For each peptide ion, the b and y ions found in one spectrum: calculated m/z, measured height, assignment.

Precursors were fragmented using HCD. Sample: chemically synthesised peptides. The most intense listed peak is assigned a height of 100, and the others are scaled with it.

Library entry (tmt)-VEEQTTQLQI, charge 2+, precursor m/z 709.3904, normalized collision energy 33
132.102   4 y1
260.160   43 y2
329.239   21 b1
373.245   12 y3
458.281   33 b2
587.324   56 b3
715.382   100 b4
816.430   73 b5
917.478   54 b6
1045.536   97 b7
1158.620   30 b8

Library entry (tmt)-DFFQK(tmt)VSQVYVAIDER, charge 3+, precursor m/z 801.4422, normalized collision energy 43
175.119   52 y1
304.162   100 y2
345.197   48 b1
419.188   4 y3
492.266   25 b2
532.273   2 y4
562.829   18 b5 2+
603.310   5 y5
612.363   9 b6 2+
639.334   18 b3
655.879   12 b7 2+
702.378   4 y6
719.908   21 b8 2+
767.393   17 b4
769.443   6 b9 2+
850.974   3 b10 2+
865.441   5 y7
964.510   3 y8
1092.568   2 y9
1124.651   2 b5
1179.600   5 y10
1223.719   1 b6
1278.669   2 y11

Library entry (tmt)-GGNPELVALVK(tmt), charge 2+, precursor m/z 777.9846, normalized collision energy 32
287.192   8 b1
344.213   13 b2
376.276   100 y1
458.256   94 b3
475.344   45 y2
555.309   6 b4
588.428   37 y3
659.465   66 y4
684.351   52 b5
758.534   36 y5
797.435   56 b6
871.618   28 y6
896.504   55 b7
967.541   51 b8
1000.660   7 y7
1080.625   47 b9
1097.713   59 y8
1179.693   40 b10
1268.778   5 y10

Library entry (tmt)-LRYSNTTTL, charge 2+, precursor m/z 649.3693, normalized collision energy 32
132.102   10 y1
233.150   54 y2
334.197   4 y3
343.254   4 b1
375.229   4 b4 2+
432.250   9 b5 2+
482.774   27 b6 2+
499.355   4 b2
533.298   87 b7 2+
583.822   100 b8 2+
662.419   2 b3
749.451   2 b4
863.494   6 b5
955.484   2 y8
964.541   8 b6
1065.589   15 b7
1166.637   4 b8

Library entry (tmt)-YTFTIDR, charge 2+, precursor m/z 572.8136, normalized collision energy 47
175.119   100 y1
290.146   7 y2
393.234   26 b1
403.230   5 y3
494.281   35 b2
504.278   4 y4
641.350   22 b3
651.346   4 y5
742.397   10 b4
752.394   4 y6

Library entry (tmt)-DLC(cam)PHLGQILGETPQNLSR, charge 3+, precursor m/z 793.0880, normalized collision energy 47
175.119   19 y1
262.151   7 y2
345.197   63 b1
375.235   4 y3
426.715   54 b5 2+
458.281   65 b2
483.257   7 b6 2+
489.278   4 y4
511.768   12 b7 2+
575.797   5 b8 2+
618.312   100 b3
632.339   1 b9 2+
714.389   8 y6
715.365   6 b4
815.437   4 y7
852.424   5 b5
1001.501   5 y9
1114.585   3 y10
1227.669   1 y11
1412.749   1 y13

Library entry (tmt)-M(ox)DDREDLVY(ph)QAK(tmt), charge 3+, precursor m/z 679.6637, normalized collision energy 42
376.276   100 y1
377.206   3 b1
382.184   2 b4 2+
447.313   94 y2
492.233   10 b2
504.219   42 b6 2+
560.761   8 b7 2+
575.371   52 y3
607.260   6 b3
610.295   7 b8 2+
715.866   21 y9 2+
773.379   25 y10 2+
818.401   53 y4
830.893   15 y11 2+
917.469   25 y5
1030.554   28 y6
1145.581   5 y7
1274.623   4 y8

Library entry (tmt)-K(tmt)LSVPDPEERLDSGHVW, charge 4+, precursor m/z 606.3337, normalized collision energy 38
205.097   17 y1
294.218   4 b1 2+
304.166   10 y2
350.760   5 b2 2+
394.276   26 b3 2+
443.810   29 b4 2+
492.336   1 b5 2+
498.246   3 y4
537.315   2 b10 3+
549.850   100 b6 2+
587.428   2 b1
613.352   8 b12 3+
642.363   5 b13 3+
661.370   47 b14 3+
662.818   2 y11 2+
662.897   4 b8 2+
707.056   10 b15 3+
727.419   2 b9 2+
787.544   2 b3
886.613   3 b4
991.552   3 b14 2+
1098.692   3 b6

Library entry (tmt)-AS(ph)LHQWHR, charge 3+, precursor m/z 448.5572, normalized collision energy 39
156.593   4 y2 2+
175.119   100 y1
301.207   11 b1
312.178   26 y2
359.678   5 b4 2+
382.191   8 y5 2+
498.257   49 y3
626.316   53 y4
763.375   8 y5

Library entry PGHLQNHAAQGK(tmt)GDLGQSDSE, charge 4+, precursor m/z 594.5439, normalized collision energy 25
148.060   64 y1
235.092   85 y2
292.140   5 b3
350.119   8 y3
392.696   8 b7 2+
405.224   3 b4
428.215   10 b8 2+
437.151   13 y4
463.733   8 b9 2+
490.271   8 b12 3+
509.278   3 b13 3+
527.763   13 b10 2+
547.620   38 b14 3+
585.315   56 b15 3+
604.322   31 b16 3+
622.231   5 y6
647.008   95 b17 3+
676.019   28 b18 3+
714.361   100 b19 3+
734.902   3 b12 2+
743.372   44 b20 3+
784.385   3 b7
820.926   10 b14 2+
877.468   3 b15 2+
905.979   5 b16 2+
926.459   3 b9

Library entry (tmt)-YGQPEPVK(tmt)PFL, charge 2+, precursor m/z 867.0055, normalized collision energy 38
279.170   6 y2
376.223   10 y3
393.234   39 b1
450.255   41 b2
465.305   1 y6 2+
578.314   100 b3
670.892   3 y10 2+
675.366   4 b4
679.398   65 b8 2+
727.924   2 b9 2+
733.481   34 y4
801.458   8 b10 2+
804.409   43 b5
832.549   2 y5
901.462   6 b6
929.602   34 y6
1000.530   15 b7
1058.645   2 y7
1155.698   21 y8
1340.778   3 y10
1357.788   2 b8

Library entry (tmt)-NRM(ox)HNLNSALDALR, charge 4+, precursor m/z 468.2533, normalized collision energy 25
175.119   11 y1
237.637   2 y4 2+
288.203   8 y2
294.179   10 y5 2+
300.155   9 b5 3+
337.850   5 b6 3+
359.240   33 y3
375.864   24 b7 3+
392.708   4 b4 2+
404.875   34 b8 3+
428.554   5 b9 3+
449.729   15 b5 2+
474.267   100 y4
504.591   3 b11 3+
506.271   12 b6 2+
563.293   27 b7 2+
587.351   91 y5
606.809   51 b8 2+
642.327   67 b9 2+
658.388   14 y6
698.870   4 b10 2+
745.420   10 y7
756.383   2 b11 2+
859.463   4 y8

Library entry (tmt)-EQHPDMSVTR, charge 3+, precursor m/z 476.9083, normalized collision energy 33
175.119   21 y1
276.167   5 y2
312.669   22 b3 2+
359.213   24 b1
361.195   1 b4 2+
375.235   9 y3
403.197   94 y7 2+
418.709   34 b5 2+
462.267   27 y4
471.727   4 y8 2+
484.229   6 b6 2+
487.271   100 b2
527.745   9 b7 2+
577.279   2 b8 2+
593.308   64 y5
624.330   81 b3
708.334   64 y6
805.387   58 y7

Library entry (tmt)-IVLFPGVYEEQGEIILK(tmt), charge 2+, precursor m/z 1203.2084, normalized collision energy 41
343.254   86 b1
376.276   26 y1
442.323   100 b2
489.360   21 y2
555.407   64 b3
602.444   13 y3
702.475   24 b4
715.528   6 y4
844.570   2 y5
856.549   8 b6
901.592   6 y6
955.618   5 b7
1029.651   2 y7
1118.681   1 b8
1158.693   2 y8